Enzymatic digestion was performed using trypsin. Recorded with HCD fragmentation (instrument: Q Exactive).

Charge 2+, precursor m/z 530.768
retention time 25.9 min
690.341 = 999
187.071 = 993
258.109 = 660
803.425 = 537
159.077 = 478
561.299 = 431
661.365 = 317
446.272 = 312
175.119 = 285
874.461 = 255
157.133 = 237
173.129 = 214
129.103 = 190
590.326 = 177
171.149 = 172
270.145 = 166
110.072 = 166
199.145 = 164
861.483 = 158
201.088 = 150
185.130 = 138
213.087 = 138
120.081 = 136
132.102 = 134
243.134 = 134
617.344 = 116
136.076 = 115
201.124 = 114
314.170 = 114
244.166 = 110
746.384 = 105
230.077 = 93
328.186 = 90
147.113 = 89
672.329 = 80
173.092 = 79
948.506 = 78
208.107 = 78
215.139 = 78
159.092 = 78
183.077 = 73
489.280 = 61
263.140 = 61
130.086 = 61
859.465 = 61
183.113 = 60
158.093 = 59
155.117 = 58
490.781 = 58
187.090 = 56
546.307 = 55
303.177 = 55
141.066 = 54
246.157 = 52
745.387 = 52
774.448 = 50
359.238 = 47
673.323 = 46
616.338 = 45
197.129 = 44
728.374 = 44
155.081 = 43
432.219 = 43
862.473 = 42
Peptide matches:
  DAALEDSIAR - near certain
PTMs: none
Theoretical neutral mass: 1059.5197 Da
Explained intensity: 60%
Peaks accounted for: 175.119 y1, 246.157 y2, 359.238 y3, 446.272 y4, 561.299 y5, 690.341 y6, 803.425 y7, 874.461 y8, 187.071 b2, 258.109 b3, 158.093 y1-NH3, 672.329 y6-H2O, 159.077 a2, 157.133 internal AL-CO, 173.129 internal SI-CO, 183.113 internal SI-H2O, 185.130 internal AL, 201.124 internal SI, 215.139 internal LE-CO, 243.134 internal LE, 314.170 internal ALE